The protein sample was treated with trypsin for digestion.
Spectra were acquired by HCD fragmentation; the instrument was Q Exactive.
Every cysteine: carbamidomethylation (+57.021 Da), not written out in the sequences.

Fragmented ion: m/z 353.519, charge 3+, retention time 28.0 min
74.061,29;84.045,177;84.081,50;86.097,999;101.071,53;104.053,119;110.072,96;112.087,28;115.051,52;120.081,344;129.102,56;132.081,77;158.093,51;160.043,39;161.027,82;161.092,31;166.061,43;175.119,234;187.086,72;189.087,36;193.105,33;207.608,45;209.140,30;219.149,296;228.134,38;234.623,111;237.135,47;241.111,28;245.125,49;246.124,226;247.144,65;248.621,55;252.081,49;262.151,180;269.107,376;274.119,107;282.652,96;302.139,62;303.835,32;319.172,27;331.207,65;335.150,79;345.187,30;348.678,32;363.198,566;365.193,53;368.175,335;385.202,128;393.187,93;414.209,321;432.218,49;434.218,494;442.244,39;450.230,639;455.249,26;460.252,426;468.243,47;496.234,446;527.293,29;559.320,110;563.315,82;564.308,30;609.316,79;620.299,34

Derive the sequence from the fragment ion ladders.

Given a precursor m/z of 353.519 and a charge of 3+, the neutral mass equals 1057.535 Da.

y series, reading in from the C-terminus, initial value water plus a proton (19.018):
y1 175.119: +156.101 = R
y2 262.151: +87.032 = S
y3 363.198: +101.047 = T
y4 450.230: +87.032 = S
y5 563.315: +113.085 = L/I
From the last y ion to the whole peptide (MH+): 495.23 = an open gap

The b series goes from the N-terminus, and its starting value is a proton (1.007):
b2 269.107: +268.100 = a gap that may be H + M (this step gives no order)
b3 368.175: +99.068 = V
b4 496.234: +128.059 = Q
b5 609.316: +113.082 = L/I

Sequence with mass gaps: [gap 268.100]VQLSTSR. L stands for leucine or isoleucine, which have the same mass.

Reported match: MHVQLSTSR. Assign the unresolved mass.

Gap 268.100 -> MH (268.099)
Whole peptide: calculated 1057.534 Da, measured 1057.535.

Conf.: near certain
Peak annotations:
74.061,T immonium
84.045,Q-NH3 immonium
86.097,L/I immonium
101.071,Q immonium
104.053,M immonium
110.072,H immonium
112.087,R-NH3 immonium
158.093,y1-NH3
161.092,internal-ST-CO
175.119,y1
189.087,internal-ST
209.140,internal-HV-CO
228.134,internal-VQ
237.135,internal-HV
241.111,a2
245.125,y2-NH3
248.621,b4 2+
262.151,y2
269.107,b2
345.187,y3-H2O
348.678,b6 2+
363.198,y3
365.193,internal-HVQ
368.175,b3
432.218,y4-H2O
450.230,y4
455.249,y8-H2O 2+
496.234,b4
563.315,y5
609.316,b5